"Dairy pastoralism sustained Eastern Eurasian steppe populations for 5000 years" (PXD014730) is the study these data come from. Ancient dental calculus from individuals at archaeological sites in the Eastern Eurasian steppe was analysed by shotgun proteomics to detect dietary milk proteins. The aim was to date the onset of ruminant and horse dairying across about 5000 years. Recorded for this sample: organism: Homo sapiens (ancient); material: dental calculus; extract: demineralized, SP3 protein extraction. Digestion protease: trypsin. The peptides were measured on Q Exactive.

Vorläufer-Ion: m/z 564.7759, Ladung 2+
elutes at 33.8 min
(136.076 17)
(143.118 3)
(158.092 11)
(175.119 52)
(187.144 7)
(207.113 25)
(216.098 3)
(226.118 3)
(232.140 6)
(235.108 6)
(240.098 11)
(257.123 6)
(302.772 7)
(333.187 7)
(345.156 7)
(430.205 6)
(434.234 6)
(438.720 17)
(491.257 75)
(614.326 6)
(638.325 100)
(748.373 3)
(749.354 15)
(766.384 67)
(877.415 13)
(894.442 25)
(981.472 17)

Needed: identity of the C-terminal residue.
R, that is, arginine.

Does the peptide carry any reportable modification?
No, none.

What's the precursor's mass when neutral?
Evaluating 2 × (m/z − 1.00728) gives 1127.537 Da.

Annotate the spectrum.
y(1) = 175.119, y(2) = 232.140, y(3) = 333.187, y(4) = 434.234, y(5) = 491.257, y(6) = 638.325, y(7) = 766.384, y(8) = 894.442, y(9) = 981.472, b(2) = 235.108, y(1)-NH3 = 158.092, y(7)-H2O = 748.373, y(7)-NH3 = 749.354, y(8)-NH3 = 877.415, y(8)-H2O^2 = 438.720, b(3)-H2O = 345.156, a(2) = 207.113, int SQ = 216.098, int QQ = 257.123

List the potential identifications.
FSQQFGTTGR
Certainty: 99%

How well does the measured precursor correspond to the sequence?
The computed m/z is 564.7753; the error is therefore +1.1 ppm.

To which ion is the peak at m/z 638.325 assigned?
For m/z 638.325, the assignment is y(6): the last 6 residues (FGTTGR), charge 1+.

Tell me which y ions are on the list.
y1, y2, y3, y4, y5, y6, y7, y8 and y9.

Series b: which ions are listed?
b2.